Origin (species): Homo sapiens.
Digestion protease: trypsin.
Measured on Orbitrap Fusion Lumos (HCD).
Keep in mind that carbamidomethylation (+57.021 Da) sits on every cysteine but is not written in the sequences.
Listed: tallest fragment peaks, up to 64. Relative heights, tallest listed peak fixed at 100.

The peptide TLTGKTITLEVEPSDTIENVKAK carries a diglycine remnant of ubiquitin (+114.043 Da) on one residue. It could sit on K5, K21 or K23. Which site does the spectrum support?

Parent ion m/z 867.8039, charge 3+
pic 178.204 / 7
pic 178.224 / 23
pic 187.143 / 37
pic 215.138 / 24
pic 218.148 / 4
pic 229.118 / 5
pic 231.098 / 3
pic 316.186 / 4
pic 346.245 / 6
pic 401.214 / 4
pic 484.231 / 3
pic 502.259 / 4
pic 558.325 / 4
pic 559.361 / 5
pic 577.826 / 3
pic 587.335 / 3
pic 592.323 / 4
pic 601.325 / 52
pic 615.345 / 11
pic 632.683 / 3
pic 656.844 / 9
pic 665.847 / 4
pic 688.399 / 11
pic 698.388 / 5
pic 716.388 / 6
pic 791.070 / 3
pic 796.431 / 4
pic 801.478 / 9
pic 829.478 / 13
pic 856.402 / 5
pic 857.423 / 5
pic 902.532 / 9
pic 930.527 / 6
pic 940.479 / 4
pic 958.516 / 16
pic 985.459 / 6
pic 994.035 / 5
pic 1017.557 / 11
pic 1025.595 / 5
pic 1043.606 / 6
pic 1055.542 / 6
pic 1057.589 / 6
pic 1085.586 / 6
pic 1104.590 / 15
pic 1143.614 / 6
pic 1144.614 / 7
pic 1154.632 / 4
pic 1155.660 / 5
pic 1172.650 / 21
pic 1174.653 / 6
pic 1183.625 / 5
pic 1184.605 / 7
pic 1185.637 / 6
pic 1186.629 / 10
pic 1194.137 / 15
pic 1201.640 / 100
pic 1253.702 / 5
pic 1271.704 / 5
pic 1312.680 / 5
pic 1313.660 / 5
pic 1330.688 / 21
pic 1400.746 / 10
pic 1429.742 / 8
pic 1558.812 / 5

The observation of y11^2+ at 601.325, y11 at 1201.640 and y12 at 1330.688 is consistent with K5 and inconsistent with K21. Putting the modification on K5 matches y11^2+ at 601.325, y11 at 1201.640 and y12 at 1330.688; putting it on K23 does not. The modification sits at K5, so the peptide is TLTGK(gg)TITLEVEPSDTIENVKAK.

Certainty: almost certain, 99%
Ion assignments: 218.15 is y2, 346.25 is y3, 559.36 is y5, 688.40 is y6, 801.48 is y7, 902.53 is y8, 1017.56 is y9, 1104.59 is y10, 1201.64 is y11, 601.33 is y11^2+, 1330.69 is y12, 665.85 is y12^2+, 1429.74 is y13, 1558.81 is y14, 994.04 is y18^2+, 1143.61 is y20^2+, 1194.14 is y21^2+, 796.43 is y21^3+, 215.14 is b2, 316.19 is b3, 615.35 is b5, 716.39 is b6, 829.48 is b7, 930.53 is b8, 1043.61 is b9, 1172.65 is b10, 1183.63 is y11-H2O, 1184.61 is y11-NH3, 592.32 is y11-H2O^2+, 1312.68 is y12-H2O, 1313.66 is y12-NH3, 656.84 is y12-H2O^2+, 1185.64 is y21-NH3^2+, 698.39 is b6-H2O, 1025.60 is b9-H2O, 1154.63 is b10-H2O, 577.83 is b10-H2O^2+, 1253.70 is b11-H2O, 187.14 is a2, 229.12 is int. EV, 401.21 is int. TGK(gg), 502.26 is int. TGK(gg)T, 558.33 is int. K(gg)TIT